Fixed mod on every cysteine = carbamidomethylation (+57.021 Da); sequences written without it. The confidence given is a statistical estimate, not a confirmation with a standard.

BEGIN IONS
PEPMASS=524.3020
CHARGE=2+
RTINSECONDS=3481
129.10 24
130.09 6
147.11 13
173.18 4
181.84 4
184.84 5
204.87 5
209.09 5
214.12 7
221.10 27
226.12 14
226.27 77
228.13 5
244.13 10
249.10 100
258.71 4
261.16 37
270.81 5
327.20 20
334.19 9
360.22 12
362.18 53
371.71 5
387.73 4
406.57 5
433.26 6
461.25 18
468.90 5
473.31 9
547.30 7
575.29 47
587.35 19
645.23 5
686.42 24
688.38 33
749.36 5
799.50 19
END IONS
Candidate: [-17.0265]-QHLVNLVNK (prob. 0.99)
Explained intensity: 77% | Protein match: Eukaryotic translation initiation factor 3 subunit A (CHLRE_13g564250v5, A0A2K3CZ51) | Residues: 210-218 | Residues whose order the peaks leave open: Q1-H2
Ions assigned:
129.10 → y1-H2O
130.09 → y1-NH3
147.11 → y1
214.12 → internal VN
221.10 → a2
228.13 → internal NL
244.13 → y2-NH3
249.10 → b2
261.16 → y2
327.20 → internal LVN
334.19 → a3
360.22 → y3
362.18 → b3
433.26 → a4
461.25 → b4
473.31 → y4
547.30 → a5
575.29 → b5
587.35 → y5
686.42 → y6
688.38 → b6
799.50 → y7

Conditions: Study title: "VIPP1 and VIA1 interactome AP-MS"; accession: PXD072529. The study's record names Synechocystis sp. PCC 6803 and Chlamydomonas reinhardtii. Conditions of this sample: extract: co-immunoprecipitation eluate, in-gel trypsin digest. Protein digestion was performed with trypsin. Dissociation method: HCD.